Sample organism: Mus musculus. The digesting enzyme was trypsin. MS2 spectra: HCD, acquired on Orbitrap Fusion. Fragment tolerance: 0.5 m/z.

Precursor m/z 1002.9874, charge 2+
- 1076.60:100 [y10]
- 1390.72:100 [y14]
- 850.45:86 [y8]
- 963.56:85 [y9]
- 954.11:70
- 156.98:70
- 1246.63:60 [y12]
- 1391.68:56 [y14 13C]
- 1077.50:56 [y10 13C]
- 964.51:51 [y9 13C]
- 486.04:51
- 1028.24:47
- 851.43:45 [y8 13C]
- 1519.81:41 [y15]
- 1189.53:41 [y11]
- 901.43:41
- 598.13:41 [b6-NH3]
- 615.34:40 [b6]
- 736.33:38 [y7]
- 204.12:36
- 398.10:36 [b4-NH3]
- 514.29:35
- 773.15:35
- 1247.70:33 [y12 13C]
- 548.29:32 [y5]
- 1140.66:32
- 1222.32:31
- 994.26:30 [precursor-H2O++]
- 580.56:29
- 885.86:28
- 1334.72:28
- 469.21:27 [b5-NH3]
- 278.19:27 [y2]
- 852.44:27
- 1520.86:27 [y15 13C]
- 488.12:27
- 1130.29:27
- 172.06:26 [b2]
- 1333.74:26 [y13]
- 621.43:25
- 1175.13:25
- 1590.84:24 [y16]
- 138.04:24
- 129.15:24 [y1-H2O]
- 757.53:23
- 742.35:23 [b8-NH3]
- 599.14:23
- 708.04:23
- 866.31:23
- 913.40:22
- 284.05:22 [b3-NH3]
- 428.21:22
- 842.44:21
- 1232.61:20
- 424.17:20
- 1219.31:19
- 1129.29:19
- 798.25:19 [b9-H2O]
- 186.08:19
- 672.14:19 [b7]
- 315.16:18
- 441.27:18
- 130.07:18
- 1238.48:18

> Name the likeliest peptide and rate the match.
GNENAEGSGLLLNSTGNVMK, probability 99%

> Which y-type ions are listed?
y2, y5, y7, y8, y9, y10, y11, y12, y13, y14, y15 and y16.

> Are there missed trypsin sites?
Count: 0.

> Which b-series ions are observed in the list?
b2, b6 and b7.

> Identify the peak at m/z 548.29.
The identity of the m/z 548.29 peak is y5: the last 5 residues (GNVMK), charge 1+.